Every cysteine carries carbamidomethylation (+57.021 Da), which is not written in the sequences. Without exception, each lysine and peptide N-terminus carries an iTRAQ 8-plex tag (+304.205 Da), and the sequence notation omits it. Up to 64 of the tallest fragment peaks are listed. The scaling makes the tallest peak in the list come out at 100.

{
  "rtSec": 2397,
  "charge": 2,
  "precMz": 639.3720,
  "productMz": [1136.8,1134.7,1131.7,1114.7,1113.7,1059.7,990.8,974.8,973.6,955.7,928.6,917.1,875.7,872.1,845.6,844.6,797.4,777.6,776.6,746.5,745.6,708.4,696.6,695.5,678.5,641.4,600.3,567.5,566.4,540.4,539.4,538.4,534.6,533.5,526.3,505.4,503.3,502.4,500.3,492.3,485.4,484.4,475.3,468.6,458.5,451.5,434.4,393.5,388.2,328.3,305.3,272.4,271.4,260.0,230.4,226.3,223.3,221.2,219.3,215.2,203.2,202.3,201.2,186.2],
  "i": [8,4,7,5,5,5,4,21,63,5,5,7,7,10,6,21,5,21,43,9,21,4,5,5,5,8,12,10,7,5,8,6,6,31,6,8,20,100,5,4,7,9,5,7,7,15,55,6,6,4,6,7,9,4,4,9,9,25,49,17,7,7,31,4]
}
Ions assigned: 502.4 y4; 745.6 y6 +QD; 844.6 y7 +V; 434.4 b1 +E; 533.5 b2 +V; 776.6 b4 +QD; 271.4 y2-NH3; 484.4 y4-H2O; 973.6 b6-NH3; 505.4 a2; 503.3 y4 isotope; 534.6 b2 isotope; 746.5 y6 isotope; 777.6 b4 isotope; 845.6 y7 isotope
Leading candidate: EVQDLTLR
Match probability: 90%
Modifications: only the fixed ones
Chemical formula: C48[13C]7H96N15[15N]O18
Theoretical neutral mass: 1276.7294 Da
Precursor error: +0.1 ppm
Backbone bonds with an ion: 3 of 7
Measured neutral mass: 1276.729 Da
Residues the ladder does not order: Q3-D4, L5-R8

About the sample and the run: Origin (species): Rattus rattus. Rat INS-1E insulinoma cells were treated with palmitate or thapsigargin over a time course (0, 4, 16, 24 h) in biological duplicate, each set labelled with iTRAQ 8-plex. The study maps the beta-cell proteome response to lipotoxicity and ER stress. Recorded for this sample: material: INS-1E insulinoma cells; strain: INS-1E. Cleaved with trypsin. Setup: LTQ Orbitrap Velos, CID. Low-resolution MS/MS; allow 0.5 m/z on fragment masses.